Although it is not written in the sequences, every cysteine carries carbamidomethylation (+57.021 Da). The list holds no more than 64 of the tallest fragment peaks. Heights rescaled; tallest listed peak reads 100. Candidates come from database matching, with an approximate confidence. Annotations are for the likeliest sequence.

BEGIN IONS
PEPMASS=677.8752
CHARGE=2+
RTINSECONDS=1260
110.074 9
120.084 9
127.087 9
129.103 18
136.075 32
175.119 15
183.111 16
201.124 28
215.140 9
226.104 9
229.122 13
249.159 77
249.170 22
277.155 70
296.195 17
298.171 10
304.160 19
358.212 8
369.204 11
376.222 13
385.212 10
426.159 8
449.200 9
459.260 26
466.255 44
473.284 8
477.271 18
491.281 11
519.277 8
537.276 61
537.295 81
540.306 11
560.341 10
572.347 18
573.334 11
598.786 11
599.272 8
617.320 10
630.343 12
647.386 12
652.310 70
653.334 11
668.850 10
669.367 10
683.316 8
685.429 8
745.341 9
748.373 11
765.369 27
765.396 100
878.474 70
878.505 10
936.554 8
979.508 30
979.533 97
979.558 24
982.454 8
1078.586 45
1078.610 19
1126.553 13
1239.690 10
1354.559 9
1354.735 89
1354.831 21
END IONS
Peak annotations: y(1) +R = 175.119, y(3) +GH = 369.204, y(4) +P = 466.255, y(5) +A = 537.295, y(6) +D = 652.310, y(7) +I = 765.396, y(8) +I = 878.474, y(9) +T = 979.533, y(10) +V = 1078.610, b(2) +YL = 277.155, b(3) +V = 376.222, b(4) +T = 477.271, y(7)-NH3 = 748.373, b(3)-H2O = 358.212, b(4)-H2O = 459.260, b(5)-H2O = 572.347, b(6)-H2O = 685.429, a(2) = 249.159, precursor-NH3^2 = 669.367, internal VT-H2O = 183.111, internal VT = 201.124, internal TI = 215.140, immonium H = 110.074, immonium Y = 136.075
Candidate peptides:
1) YLVTIIDAPGHR: confident
Modified residues: none | Formula: C62H99N17O17 | Monoisotopic mass: 1353.7405 Da | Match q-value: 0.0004 | Neutral mass: 1353.736 Da | Residues whose order the peaks leave open: Y1-L2, G10-H11

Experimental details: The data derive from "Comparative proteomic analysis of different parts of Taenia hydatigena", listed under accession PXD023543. Source species: Taenia hydatigena. Protein digestion was performed with trypsin. Instrument used: TripleTOF 5600.